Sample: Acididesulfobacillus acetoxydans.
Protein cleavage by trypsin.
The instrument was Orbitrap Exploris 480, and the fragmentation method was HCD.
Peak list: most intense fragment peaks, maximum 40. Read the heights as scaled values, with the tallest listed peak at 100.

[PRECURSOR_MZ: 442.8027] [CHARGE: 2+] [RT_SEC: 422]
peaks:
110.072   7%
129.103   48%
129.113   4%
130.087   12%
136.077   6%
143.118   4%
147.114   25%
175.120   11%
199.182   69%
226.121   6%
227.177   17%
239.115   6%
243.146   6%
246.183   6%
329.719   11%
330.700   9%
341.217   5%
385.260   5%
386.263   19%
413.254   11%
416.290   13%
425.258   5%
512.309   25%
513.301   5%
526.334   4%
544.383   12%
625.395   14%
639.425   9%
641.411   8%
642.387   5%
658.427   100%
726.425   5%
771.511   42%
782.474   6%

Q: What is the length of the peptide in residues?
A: Its length is 8 residues.

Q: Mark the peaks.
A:
ion	m/z
y1 +K	147.114
y2 +V	246.183
y4 +GL	416.290
y5 +K	544.383
y6 +N	658.427
y6++	329.719
y7 +I	771.511
y7++	386.263
b2 +II	227.177
b3 +N	341.217
b5 +KG	526.334
b6 +L	639.425
y1-H2O	129.103
y1-NH3	130.087
y6-NH3	641.411
a2	199.182
internal NK	243.146
internal INKG	413.254

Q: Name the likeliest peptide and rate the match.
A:
- IINKGLVK | 0.99

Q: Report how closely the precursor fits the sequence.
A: With a calculated m/z of 442.8000, the error comes to +6.1 ppm.

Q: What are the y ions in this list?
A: y1, y2, y4, y5, y6 and y7.

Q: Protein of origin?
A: threonine ammonia-lyase (DEACI_0163, A0A8S0XUL3), residues 315 to 322.